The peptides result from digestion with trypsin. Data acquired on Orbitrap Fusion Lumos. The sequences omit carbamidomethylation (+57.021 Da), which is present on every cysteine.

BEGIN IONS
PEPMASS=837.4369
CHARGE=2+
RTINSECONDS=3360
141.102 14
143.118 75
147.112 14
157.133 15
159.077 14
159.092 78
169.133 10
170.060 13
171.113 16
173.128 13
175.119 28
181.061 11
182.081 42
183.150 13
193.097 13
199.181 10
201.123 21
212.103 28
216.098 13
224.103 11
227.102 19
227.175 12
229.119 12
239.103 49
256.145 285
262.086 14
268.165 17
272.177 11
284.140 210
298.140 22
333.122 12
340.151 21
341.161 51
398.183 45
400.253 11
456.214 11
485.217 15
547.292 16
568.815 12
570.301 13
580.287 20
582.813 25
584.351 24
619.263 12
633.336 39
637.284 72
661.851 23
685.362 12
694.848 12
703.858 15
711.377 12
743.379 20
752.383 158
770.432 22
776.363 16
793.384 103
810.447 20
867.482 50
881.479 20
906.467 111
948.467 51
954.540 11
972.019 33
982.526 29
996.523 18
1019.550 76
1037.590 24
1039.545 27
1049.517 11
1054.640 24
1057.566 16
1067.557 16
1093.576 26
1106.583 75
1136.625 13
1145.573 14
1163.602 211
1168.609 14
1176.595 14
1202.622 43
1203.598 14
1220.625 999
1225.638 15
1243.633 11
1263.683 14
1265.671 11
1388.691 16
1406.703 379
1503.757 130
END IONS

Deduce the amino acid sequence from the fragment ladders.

The precursor's neutral mass is 1672.859 Da, given m/z 837.4369 and charge 2+.

y series, read from the C-terminus, beginning at water plus a proton (19.018):
y1 182.081: +163.063 = Y
y2 239.103: +57.022 = G
y3 340.151: +101.048 = T
y(n) 637.284: +297.133 = a gap, left open
y(n) 793.384: +156.100 = R
y(n) 906.467: +113.083 = L/I
y(n) 1019.550: +113.083 = L/I
y(n) 1106.583: +87.033 = S
y(n) 1163.602: +57.019 = G
y(n) 1220.625: +57.023 = G
y(n) 1406.703: +186.078 = W
y(n) 1503.757: +97.054 = P
From the last y ion to the intact peptide (MH+): 170.11 = maybe A + V, or G + L/I; order not shown

b-ion series, N-terminus onward, starting at 1.007 (a proton):
b2 171.113: +170.106 = maybe A + V, or G + L/I; order not shown
b3 268.165: +97.052 = P
b(n) 881.479: +613.314 = a gap, left open
b(n) 1037.590: +156.111 = R
b(n) 1263.683: +226.093 = maybe E + P; order not shown

Given the precursor mass, the b ion at 1263.683 and the y ion at 340.151 break bonds that are 71.04 apart: A

What the steps support is [170.106 Da]PWGGSLLR[226.093 Da]ATGY; they leave the rest open. Any L could be I.

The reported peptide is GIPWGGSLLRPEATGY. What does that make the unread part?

GI accounts for the 170.106 gap (calc. 170.106).
PE accounts for the 226.093 gap (calc. 226.095).
Total: 1672.857 Da calculated, 1672.859 Da from the precursor.

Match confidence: very strong
Interpreted peaks: 143.12 a2; 159.08 internal TG; 159.09 imm. W; 171.11 b2; 173.13 internal SL-CO; 182.08 y1; 199.18 internal LL-CO; 201.12 internal SL; 227.10 internal PE; 227.18 internal LL; 239.10 y2; 256.15 internal PW-CO; 268.17 b3; 284.14 internal PW; 298.14 internal PEA; 340.15 y3; 341.16 internal PWG; 398.18 internal PWGG; 485.22 internal PWGGS; 637.28 y6; 694.85 y13-H2O++; 703.86 y13++; 743.38 y14-H2O++; 752.38 y14++; 776.36 y7-NH3; 793.38 y7; 881.48 b9; 906.47 y8; 1019.55 y9; 1037.59 b10; 1106.58 y10; 1163.60 y11; 1202.62 y12-H2O; 1203.60 y12-NH3; 1220.63 y12; 1263.68 b12; 1388.69 y13-H2O; 1406.70 y13; 1503.76 y14